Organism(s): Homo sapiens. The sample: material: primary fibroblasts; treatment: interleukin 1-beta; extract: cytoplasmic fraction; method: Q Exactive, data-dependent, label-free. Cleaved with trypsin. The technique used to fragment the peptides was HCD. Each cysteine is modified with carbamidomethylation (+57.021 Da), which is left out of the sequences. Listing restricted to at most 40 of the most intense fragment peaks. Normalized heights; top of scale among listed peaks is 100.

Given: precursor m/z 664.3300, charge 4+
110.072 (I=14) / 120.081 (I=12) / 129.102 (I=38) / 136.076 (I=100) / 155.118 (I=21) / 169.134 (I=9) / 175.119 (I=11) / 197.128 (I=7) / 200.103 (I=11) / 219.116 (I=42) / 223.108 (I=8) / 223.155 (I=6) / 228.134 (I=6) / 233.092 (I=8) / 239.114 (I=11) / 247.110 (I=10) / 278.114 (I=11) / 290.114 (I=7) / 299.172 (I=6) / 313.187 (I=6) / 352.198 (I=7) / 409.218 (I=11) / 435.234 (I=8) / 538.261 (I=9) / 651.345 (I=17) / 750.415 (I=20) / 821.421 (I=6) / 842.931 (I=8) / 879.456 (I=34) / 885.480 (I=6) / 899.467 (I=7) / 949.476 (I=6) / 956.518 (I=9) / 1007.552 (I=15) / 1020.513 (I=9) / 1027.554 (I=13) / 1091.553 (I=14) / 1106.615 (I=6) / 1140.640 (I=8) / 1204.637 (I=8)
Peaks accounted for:
175.119,y1
409.218,y3
538.261,y4
651.345,y5
750.415,y6
879.456,y7
1007.552,y8
1106.615,y9
842.931,y14^2
899.467,y15^2
290.114,b3-H2O
169.134,int(PV-CO)
197.128,int(PV)
200.103,int(AQ)
239.114,int(TH)
352.198,int(THI)
435.234,int(PVTH)
110.072,H immonium
136.076,Y immonium
Best candidate: GSYN[+0.9840]PVTHIYTAQDVKEVIEYAR (likely, 75%); or GSYNPVTHIYTAQDVKEVIEYAR via the M+1 peak (unlikely, 10%)
Protein: Beta-hexosaminidase subunit alpha (HEXA, P06865) | Position in protein: 225-247 | Precursor neutral mass: 2653.291 Da